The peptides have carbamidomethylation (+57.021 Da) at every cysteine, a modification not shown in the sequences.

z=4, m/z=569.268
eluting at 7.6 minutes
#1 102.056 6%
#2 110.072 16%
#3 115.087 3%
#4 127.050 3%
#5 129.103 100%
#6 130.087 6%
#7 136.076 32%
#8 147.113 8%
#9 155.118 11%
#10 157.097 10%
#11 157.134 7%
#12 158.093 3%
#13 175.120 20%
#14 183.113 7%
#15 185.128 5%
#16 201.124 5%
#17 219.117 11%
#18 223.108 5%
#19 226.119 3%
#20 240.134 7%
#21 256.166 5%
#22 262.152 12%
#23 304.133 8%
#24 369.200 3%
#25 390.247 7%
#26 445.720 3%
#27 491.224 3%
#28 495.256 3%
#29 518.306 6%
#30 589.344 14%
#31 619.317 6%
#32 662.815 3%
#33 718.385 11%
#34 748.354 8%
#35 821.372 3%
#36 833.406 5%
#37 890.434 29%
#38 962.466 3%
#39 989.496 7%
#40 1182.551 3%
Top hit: VMVGM(+15.99)GQKDCYVGDEAQSKR
Conf.: 0.50
Next best: VM(+15.99)VGMGQKDCYVGDEAQSKR - 0.40
The peaks do not settle the modification site.
Species: Homo sapiens
Observed mass: 2273.043 Da
Explained peaks under the best match:
#1 102.056 6% <immonium E>
#2 110.072 16% <?>
#3 115.087 3% <?>
#4 127.050 3% <?>
#5 129.103 100% <?>
#6 130.087 6% <?>
#7 136.076 32% <immonium Y>
#8 147.113 8% <?>
#9 155.118 11% <?>
#10 157.097 10% <?>
#11 157.134 7% <?>
#12 158.093 3% <y1-NH3>
#13 175.120 20% <y1>
#14 183.113 7% <?>
#15 185.128 5% <?>
#16 201.124 5% <?>
#17 219.117 11% <?>
#18 223.108 5% <?>
#19 226.119 3% <?>
#20 240.134 7% <y6^3+>
#21 256.166 5% <?>
#22 262.152 12% <?>
#23 304.133 8% <int(VGM(+15.99))>
#24 369.200 3% <b4-H2O>
#25 390.247 7% <y3>
#26 445.720 3% <y8^2+>
#27 491.224 3% <?>
#28 495.256 3% <y9^2+>
#29 518.306 6% <y4>
#30 589.344 14% <y5>
#31 619.317 6% <?>
#32 662.815 3% <?>
#33 718.385 11% <y6>
#34 748.354 8% <?>
#35 821.372 3% <?>
#36 833.406 5% <y7>
#37 890.434 29% <y8>
#38 962.466 3% <?>
#39 989.496 7% <y9>
#40 1182.551 3% <?>

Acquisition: Species: Homo sapiens. The peptide ions were fragmented by HCD.